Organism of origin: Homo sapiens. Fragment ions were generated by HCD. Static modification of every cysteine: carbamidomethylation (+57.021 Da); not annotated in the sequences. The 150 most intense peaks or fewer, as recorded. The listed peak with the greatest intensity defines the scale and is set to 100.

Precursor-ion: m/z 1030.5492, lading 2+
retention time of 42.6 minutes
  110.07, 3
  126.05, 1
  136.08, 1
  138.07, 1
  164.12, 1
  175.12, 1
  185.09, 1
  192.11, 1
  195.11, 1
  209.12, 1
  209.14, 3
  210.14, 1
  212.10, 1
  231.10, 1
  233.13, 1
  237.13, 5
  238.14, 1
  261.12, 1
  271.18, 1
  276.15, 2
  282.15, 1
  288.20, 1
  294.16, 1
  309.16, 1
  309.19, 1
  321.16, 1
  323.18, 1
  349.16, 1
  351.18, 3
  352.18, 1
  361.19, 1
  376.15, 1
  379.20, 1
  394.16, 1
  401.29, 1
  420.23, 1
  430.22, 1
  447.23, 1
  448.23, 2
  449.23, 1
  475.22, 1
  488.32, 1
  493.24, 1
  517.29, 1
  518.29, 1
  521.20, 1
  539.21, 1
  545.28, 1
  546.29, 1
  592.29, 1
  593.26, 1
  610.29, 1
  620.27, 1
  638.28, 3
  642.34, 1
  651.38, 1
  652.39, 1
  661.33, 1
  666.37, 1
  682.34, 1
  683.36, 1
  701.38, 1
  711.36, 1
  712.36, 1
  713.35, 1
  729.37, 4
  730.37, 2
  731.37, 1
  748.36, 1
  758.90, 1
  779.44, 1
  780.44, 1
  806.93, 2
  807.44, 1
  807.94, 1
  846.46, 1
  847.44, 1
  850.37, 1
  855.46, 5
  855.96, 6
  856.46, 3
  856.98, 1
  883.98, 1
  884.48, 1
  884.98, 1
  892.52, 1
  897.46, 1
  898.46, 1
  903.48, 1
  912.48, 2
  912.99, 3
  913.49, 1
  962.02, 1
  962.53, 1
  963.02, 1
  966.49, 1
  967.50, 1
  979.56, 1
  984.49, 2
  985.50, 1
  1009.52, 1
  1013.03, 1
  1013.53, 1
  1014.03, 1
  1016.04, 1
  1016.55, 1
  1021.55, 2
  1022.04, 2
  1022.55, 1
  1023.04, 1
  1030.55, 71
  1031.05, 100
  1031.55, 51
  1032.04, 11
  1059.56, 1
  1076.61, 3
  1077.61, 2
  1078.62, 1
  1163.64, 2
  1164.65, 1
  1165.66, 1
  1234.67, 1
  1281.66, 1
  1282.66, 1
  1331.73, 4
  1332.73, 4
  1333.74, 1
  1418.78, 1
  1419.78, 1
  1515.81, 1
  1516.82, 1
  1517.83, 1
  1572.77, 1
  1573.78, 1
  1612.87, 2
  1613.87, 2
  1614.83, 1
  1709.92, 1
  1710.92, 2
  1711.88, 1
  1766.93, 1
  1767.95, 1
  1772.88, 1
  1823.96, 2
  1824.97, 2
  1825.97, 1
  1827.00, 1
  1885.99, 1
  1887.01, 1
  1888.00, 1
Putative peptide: HVGGPPPSPASPSIQYSILR (0.99)
Calculated monoisotopic mass: 2059.0851 Da
Error: -0.6 ppm
Bond coverage: 19 of 19
Organism: Homo sapiens
Precursor neutral mass: 2059.084 Da
Matched peaks:
175.12 y1 +R
288.20 y2 +L
401.29 y3 +I
488.32 y4 +S
651.38 y5 +Y
779.44 y6 +Q
892.52 y7 +I
979.56 y8 +S
1076.61 y9 +P
1163.64 y10 +S
1234.67 y11 +A
1331.73 y12 +P
666.37 y12²⁺
1418.78 y13 +S
1515.81 y14 +P
1612.87 y15 +P
806.93 y15²⁺
1709.92 y16 +P
855.46 y16²⁺
1766.93 y17 +G
883.98 y17²⁺
1823.96 y18 +G
912.48 y18²⁺
962.02 y19²⁺ +V
237.13 b2 +HV
294.16 b3 +G
351.18 b4 +G
448.23 b5 +P
545.28 b6 +P
729.37 b8 +PS
897.46 b10 +PA
984.49 b11 +S
1281.66 b14 +PSI
1572.77 b16 +QY
1772.88 b18 +SI
1885.99 b19 +L
271.18 y2-NH3
962.53 y8-NH3
701.38 y13-NH3²⁺
846.46 y16-H2O²⁺
903.48 y18-H2O²⁺
276.15 b3-H2O
430.22 b5-H2O
711.36 b8-H2O
209.14 a2
323.18 a4
420.23 a5
517.29 a6
1021.55 p-H2O²⁺
1030.55 p²⁺
185.09 PS internal
195.11 PP internal
212.10 GGP internal
282.15 PPS internal
309.16 GGPP internal
379.20 PPPS internal
110.07 imm(H)
136.08 imm(Y)
210.14 a2 isotope
238.14 b2 isotope
352.18 b4 isotope
449.23 b5 isotope
518.29 a6 isotope
546.29 b6 isotope
652.39 y5 isotope
712.36 b8-H2O isotope
713.35 b8-H2O 2nd isotope
730.37 b8 isotope
731.37 b8 2nd isotope
780.44 y6 isotope
807.44 y15²⁺ isotope
807.94 y15²⁺ 2nd isotope
855.96 y16²⁺ isotope
856.46 y16²⁺ 2nd isotope
884.48 y17²⁺ isotope
884.98 y17²⁺ 2nd isotope
898.46 b10 isotope
912.99 y18²⁺ isotope
913.49 y18²⁺ 2nd isotope
985.50 b11 isotope
1022.04 p-H2O²⁺ isotope
1022.55 p-H2O²⁺ 2nd isotope
1023.04 p-H2O²⁺ 3rd isotope
1031.05 p²⁺ isotope
1031.55 p²⁺ 2nd isotope
1077.61 y9 isotope
1078.62 y9 2nd isotope
1164.65 y10 isotope
1165.66 y10 2nd isotope
1282.66 b14 isotope
1332.73 y12 isotope
1333.74 y12 2nd isotope
1419.78 y13 isotope
1516.82 y14 isotope
1517.83 y14 2nd isotope
1613.87 y15 isotope
1710.92 y16 isotope
1824.97 y18 isotope
1825.97 y18 2nd isotope